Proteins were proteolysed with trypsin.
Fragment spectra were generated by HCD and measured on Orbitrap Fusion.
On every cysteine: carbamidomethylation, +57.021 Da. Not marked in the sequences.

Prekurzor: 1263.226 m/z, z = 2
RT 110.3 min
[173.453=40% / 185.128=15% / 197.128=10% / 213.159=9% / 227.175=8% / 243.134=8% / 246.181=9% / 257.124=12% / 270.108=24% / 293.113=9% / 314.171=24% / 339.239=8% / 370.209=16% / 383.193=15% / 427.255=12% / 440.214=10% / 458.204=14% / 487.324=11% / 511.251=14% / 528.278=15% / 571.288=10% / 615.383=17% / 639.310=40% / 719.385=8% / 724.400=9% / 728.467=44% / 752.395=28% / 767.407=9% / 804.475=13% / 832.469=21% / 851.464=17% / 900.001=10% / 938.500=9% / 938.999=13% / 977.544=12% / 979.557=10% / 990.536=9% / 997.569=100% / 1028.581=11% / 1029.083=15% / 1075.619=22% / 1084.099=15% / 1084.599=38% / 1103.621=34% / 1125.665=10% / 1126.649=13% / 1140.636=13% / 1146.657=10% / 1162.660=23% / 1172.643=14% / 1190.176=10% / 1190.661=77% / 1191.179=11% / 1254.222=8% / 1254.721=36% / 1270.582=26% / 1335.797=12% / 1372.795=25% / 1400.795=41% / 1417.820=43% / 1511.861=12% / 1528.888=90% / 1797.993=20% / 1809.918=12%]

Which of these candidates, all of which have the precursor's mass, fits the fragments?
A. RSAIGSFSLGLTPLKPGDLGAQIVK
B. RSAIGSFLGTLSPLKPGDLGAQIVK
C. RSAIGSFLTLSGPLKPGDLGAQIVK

B, sequence RSAIGSFLGTLSPLKPGDLGAQIVK. Matched fragment ions of the b and y series: 15 for A, 18 for B and 16 for C.

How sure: very high, 99%
Assigned peaks: internal AI = 185.128; internal IV = 213.159; y2 = 246.181; internal GAQ = 257.124; internal PGD = 270.108; internal PLK = 339.239; internal LGAQ = 370.209; internal PGDL = 383.193; internal PGDLG = 440.214; y4 = 487.324; internal PGDLGA = 511.251; y6 = 615.383; b7 = 719.385; y7 = 728.467; b16-H2O 2+ = 804.475; b8 = 832.469; y10-H2O = 979.557; b10 = 990.536; y10 = 997.569; b22 2+ = 1084.099; b22 2+ isotope = 1084.599; b11 = 1103.621; y11 = 1125.665; b23 2+ = 1140.636; a12 = 1162.660; b12-H2O = 1172.643; b24 2+ = 1190.176; b12 = 1190.661; precursor-H2O 2+ = 1254.222; precursor-NH3 2+ = 1254.721; y13 = 1335.797; a14 = 1372.795; b14 = 1400.795; b15-NH3 = 1511.861; b15 = 1528.888; b18 = 1797.993